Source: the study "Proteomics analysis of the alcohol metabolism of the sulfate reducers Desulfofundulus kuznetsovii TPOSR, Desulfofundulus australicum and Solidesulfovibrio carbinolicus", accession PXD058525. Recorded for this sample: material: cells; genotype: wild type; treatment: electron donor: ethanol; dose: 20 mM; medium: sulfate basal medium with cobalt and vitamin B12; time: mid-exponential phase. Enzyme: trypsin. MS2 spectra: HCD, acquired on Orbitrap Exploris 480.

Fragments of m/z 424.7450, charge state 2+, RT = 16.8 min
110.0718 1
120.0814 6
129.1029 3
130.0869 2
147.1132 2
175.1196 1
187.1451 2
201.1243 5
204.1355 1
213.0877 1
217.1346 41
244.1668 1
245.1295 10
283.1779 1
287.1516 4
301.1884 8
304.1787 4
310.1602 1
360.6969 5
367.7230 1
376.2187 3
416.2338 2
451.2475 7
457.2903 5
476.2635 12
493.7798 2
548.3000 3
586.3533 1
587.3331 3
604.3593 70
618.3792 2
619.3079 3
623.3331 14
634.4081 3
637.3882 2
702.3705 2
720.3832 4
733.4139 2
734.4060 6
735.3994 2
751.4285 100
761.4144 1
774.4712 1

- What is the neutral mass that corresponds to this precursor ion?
  From (m/z − 1.00728) × 2 we get 847.475 Da.

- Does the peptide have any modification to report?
  No.

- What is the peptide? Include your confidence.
  PFFRPGK
Match confidence: 99%
Next best: none

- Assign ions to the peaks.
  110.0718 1 ?
120.0814 6 immonium F
129.1029 3 y1-H2O
130.0869 2 y1-NH3
147.1132 2 y1
175.1196 1 ?
187.1451 2 ?
201.1243 5 ?
204.1355 1 y2
213.0877 1 ?
217.1346 41 a2
244.1668 1 ?
245.1295 10 b2
283.1779 1 y3-H2O
287.1516 4 ?
301.1884 8 y3
304.1787 4 FR internal
310.1602 1 ?
360.6969 5 ?
367.7230 1 ?
376.2187 3 y6^2
416.2338 2 prec-NH3^2
451.2475 7 FFR internal
457.2903 5 y4
476.2635 12 ?
493.7798 2 ?
548.3000 3 b4
586.3533 1 ?
587.3331 3 y5-NH3
604.3593 70 y5
618.3792 2 ?
619.3079 3 ?
623.3331 14 ?
634.4081 3 ?
637.3882 2 ?
702.3705 2 b6
720.3832 4 ?
733.4139 2 ?
734.4060 6 y6-NH3
735.3994 2 ?
751.4285 100 y6
761.4144 1 ?
774.4712 1 ?